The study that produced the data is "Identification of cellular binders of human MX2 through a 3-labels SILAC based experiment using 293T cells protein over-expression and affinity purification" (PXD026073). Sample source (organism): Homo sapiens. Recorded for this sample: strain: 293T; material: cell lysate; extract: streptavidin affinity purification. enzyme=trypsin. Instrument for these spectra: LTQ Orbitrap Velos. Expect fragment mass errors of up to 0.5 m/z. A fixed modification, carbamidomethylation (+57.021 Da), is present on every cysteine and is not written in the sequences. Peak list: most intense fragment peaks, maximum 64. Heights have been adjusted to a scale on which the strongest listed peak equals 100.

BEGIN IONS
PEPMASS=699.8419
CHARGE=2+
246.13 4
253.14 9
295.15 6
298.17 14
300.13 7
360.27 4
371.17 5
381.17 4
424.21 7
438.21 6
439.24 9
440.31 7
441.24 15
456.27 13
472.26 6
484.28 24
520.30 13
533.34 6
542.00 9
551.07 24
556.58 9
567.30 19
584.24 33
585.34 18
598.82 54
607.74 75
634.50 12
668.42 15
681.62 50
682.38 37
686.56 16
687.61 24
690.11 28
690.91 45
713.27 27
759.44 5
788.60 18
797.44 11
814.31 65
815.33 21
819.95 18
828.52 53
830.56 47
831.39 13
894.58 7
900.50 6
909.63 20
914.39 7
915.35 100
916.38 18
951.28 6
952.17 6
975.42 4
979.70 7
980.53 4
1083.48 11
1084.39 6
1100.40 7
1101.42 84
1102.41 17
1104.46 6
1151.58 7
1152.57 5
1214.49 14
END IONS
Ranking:
1) IAIWTTECENR(+6): 99%
Explained intensity: 51%
Bonds covered: 8 of 10
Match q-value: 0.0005
Organism: Homo sapiens
Observed mass: 1397.669 Da
Peak assignments: [(295.15, "y2"), (424.21, "y3"), (584.24, "y4"), (713.27, "y5"), (814.31, "y6"), (915.35, "y7"), (1101.42, "y8"), (1214.49, "y9"), (607.74, "y9²⁺"), (298.17, "b3"), (484.28, "b4"), (585.34, "b5"), (975.42, "b8"), (1104.46, "b9"), (1083.48, "y8-H2O"), (634.50, "y10-H2O²⁺"), (567.30, "b5-H2O"), (668.42, "b6-H2O"), (797.44, "b7-H2O"), (456.27, "a4"), (690.91, "precursor-H2O²⁺"), (916.38, "y7 isotope"), (1102.41, "y8 isotope")]